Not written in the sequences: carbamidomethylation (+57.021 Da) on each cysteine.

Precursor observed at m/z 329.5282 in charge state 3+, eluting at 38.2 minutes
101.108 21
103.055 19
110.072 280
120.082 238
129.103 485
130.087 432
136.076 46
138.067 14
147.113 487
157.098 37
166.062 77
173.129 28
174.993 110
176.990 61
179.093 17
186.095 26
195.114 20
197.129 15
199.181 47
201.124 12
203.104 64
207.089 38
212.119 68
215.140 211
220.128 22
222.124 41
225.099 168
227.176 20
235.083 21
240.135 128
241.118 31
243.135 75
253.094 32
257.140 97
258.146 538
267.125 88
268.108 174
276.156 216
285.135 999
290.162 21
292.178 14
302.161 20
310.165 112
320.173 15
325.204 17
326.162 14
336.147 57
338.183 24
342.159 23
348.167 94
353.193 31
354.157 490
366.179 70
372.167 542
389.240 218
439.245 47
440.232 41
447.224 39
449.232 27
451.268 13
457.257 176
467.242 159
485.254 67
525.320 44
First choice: FHSLLLEK (0.99)
Error: +3.1 ppm; Matched intensity: 79%; Cleavages seen: 6 of 7; Protein: Component of SufBCD complex, ATP-binding component of ABC superfamily (sufC, A0A0B7GTI4); Protein positions: 119-126
Marked peaks: 147.113 y1, 276.156 y2, 389.240 y3, 285.135 b2, 372.167 b3, 485.254 b4, 129.103 y1-H2O, 130.087 y1-NH3, 258.146 y2-H2O, 267.125 b2-H2O, 354.157 b3-H2O, 467.242 b4-H2O, 257.140 a2, 457.257 a4, 173.129 int SL-CO, 199.181 int LL-CO, 201.124 int SL, 207.089 int HS-H2O, 215.140 int LE-CO, 225.099 int HS, 227.176 int LL, 243.135 int LE, 320.173 int HSL-H2O, 338.183 int HSL, 451.268 int HSLL, 101.108 imm K, 110.072 imm H, 120.082 imm F

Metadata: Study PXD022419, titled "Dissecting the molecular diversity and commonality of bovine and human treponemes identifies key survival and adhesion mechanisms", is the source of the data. The sample: material: cell pellet. The sample was digested using trypsin. Spectra were acquired on Q Exactive.